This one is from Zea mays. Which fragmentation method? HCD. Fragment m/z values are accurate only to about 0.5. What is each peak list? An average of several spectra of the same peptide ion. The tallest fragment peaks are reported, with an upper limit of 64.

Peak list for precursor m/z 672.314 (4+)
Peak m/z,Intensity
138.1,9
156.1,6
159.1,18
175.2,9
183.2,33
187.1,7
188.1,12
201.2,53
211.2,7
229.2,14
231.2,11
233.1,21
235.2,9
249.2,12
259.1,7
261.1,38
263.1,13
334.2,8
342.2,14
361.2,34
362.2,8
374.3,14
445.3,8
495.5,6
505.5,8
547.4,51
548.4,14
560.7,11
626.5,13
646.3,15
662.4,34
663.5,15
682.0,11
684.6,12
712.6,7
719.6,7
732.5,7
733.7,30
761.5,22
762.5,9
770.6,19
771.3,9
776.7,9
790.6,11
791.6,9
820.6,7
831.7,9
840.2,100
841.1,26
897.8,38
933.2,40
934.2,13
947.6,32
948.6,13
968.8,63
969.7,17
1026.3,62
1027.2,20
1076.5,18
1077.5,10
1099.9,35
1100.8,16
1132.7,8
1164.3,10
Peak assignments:
m/z 175.2: y(1) +R
m/z 361.2: y(2) +W
m/z 547.4: y(4) +GE
m/z 662.4: y(5) +D
m/z 761.5: y(6) +V
m/z 947.6: y(7) +W
m/z 1076.5: y(8) +E
m/z 712.6: y(11)^2 +PHL
m/z 790.6: y(12)^2 +R
m/z 840.2: y(13)^2 +V
m/z 560.7: y(13)^3
m/z 897.8: y(14)^2 +D
m/z 933.2: y(15)^2 +A
m/z 968.8: y(16)^2 +A
m/z 646.3: y(16)^3
m/z 1026.3: y(17)^2 +D
m/z 684.6: y(17)^3
m/z 1099.9: y(18)^2 +F
m/z 1164.3: y(19)^2 +E
m/z 229.2: b(2) +EV
m/z 211.2: b(2)-H2O
m/z 342.2: b(3)-H2O
m/z 201.2: a(2)
m/z 159.1: immonium W
m/z 362.2: y(2) M+1
m/z 548.4: y(4) M+1
m/z 663.5: y(5) M+1
m/z 762.5: y(6) M+1
m/z 948.6: y(7) M+1
m/z 1077.5: y(8) M+1
Top hit: EVMEFDAADVRPHLEWVDGEWR [99%]
Chemical formula: C120H172N32O37S | Monoisotopic mass: 2685.2282 Da | Intensity explained: 63% | Bond coverage: 17 of 21